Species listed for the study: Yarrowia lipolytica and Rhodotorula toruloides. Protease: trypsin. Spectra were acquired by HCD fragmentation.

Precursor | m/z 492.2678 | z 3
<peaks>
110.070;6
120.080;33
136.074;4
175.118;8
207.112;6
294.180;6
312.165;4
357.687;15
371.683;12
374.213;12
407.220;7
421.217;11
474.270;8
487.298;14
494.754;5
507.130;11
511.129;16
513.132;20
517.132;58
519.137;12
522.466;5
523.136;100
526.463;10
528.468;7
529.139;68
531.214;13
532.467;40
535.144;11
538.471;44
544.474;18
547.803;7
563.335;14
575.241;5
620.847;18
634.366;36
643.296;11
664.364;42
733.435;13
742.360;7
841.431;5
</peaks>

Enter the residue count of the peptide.
It contains 12 residues.

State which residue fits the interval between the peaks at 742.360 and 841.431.
The interval measures 99.071 and matches valine (V), residue mass 99.068.

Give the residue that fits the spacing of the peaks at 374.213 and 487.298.
They sit 113.085 apart, and that matches leucine or isoleucine (L/I) (residue mass 113.084).

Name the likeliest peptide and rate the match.
FSDRHVVFIAQR, 99%

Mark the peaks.
immonium H = 110.070; immonium F = 120.080; y(1) = 175.118; a(2) = 207.112; b(6)^2 = 371.683; y(3) = 374.213; b(7)^2 = 421.217; y(4) = 487.298; b(8)^2 = 494.754; y(9)^2 = 563.335; y(10)^2 = 620.847; y(5) = 634.366; b(5) = 643.296; y(11)^2 = 664.364; y(6) = 733.435; b(6) = 742.360; b(7) = 841.431

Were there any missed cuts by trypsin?
Yes: after R4 (1 in all).

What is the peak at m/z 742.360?
The signal at m/z 742.360 corresponds to b(6), namely the first 6 residues (FSDRHV), charge 1+.

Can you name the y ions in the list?
y1, y3, y4, y5, y6, y9, y10 and y11.

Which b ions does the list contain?
b5, b6, b7 and b8.